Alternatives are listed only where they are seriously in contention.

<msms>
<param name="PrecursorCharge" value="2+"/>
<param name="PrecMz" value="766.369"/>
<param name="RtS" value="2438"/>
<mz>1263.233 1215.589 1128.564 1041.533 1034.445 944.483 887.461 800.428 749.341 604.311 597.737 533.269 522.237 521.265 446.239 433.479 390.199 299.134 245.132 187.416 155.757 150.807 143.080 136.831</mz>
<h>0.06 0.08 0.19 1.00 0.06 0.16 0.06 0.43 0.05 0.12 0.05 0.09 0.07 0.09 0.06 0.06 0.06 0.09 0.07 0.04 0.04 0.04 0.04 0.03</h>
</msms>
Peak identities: {"143.080": "b2", "299.134": "b4-H2O", "446.239": "y4", "521.265": "y11(2+)", "533.269": "y5", "604.311": "y6", "800.428": "y8", "887.461": "y9", "944.483": "y10", "1041.533": "y11", "1128.564": "y12", "1215.589": "y13"}
Possible sequences:
#1 AASSSSPGSPVASSPSR (firm, 99%)
Molecular formula: C61H102N20O26
Monoisotopic mass: 1530.7274 Da
Explained intensity: 79%
Bond coverage: 10 of 16
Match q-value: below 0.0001
Protein match: Golgi-specific brefeldin A-resistance guanine nucleotide exchange factor 1 (GBF1, Q92538)

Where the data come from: In terms of species, the sample is from Homo sapiens. Recorded for this sample: strain: HEK293T; material: cells; genotype: 3x-FLAG empty vector; treatment: anti-FLAG pull-down; extract: anti-FLAG immunoprecipitation. Enzyme: trypsin. Acquired on Orbitrap Fusion with HCD.